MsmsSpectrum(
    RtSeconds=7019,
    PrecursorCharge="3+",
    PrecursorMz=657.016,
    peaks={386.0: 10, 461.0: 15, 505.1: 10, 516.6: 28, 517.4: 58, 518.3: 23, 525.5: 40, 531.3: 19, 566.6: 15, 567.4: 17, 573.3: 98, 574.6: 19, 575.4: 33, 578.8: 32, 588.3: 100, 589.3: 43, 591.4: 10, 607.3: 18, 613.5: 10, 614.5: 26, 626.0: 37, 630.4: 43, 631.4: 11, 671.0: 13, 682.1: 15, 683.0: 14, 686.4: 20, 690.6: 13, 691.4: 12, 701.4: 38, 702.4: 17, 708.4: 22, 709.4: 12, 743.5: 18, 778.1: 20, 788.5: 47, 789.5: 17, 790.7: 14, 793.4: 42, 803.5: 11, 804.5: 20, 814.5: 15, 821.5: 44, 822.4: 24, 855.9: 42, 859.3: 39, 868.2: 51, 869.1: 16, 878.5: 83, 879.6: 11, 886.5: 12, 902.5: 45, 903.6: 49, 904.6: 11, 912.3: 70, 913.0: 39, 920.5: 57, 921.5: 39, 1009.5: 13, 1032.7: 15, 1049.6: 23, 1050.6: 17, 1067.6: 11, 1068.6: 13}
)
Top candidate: FSPFQTLVFNSLAQEIK
Confidence: very strong
Explained intensity: 51%
Backbone bonds with an ion: 12 of 16
Species: Mesomycoplasma hyopneumoniae
Neutral mass: 1968.026 Da
Residues the ladder does not order: F1-S2, P3-Q5, Q14-E15
Marked peaks: 461.0 b8++, 517.4 y4+, 518.3 y4+ 13C, 525.5 y9++, 588.3 y5+, 589.3 y5+ 13C, 591.4 b10++, 607.3 b5+, 626.0 b11-H2O++, 682.1 y12++, 701.4 y6+, 702.4 y6+ 13C, 708.4 b6+, 709.4 b6+ 13C, 788.5 y7+, 789.5 y7+ 13C, 821.5 b7+, 822.4 b7+ 13C, 855.9 b15++, 868.2 y15++, 902.5 y8+, 912.3 b16++, 920.5 b8+, 921.5 b8+ 13C, 1049.6 y9+, 1050.6 y9+ 13C, 1067.6 b9+

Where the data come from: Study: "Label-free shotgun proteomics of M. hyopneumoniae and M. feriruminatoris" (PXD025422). Species listed for the study: Mesomycoplasma hyopneumoniae 232 and Mycoplasma feriruminatoris. Recorded for this sample: strain: 232; material: cells; medium: Hayflick medium without glucose with 0.5% sodium pyruvate; time: 48 h growth. Digestion was done with trypsin. Note that the data were acquired on LTQ Orbitrap Velos with CID fragmentation. Fragments were measured at unit resolution, so match them within 0.5 m/z.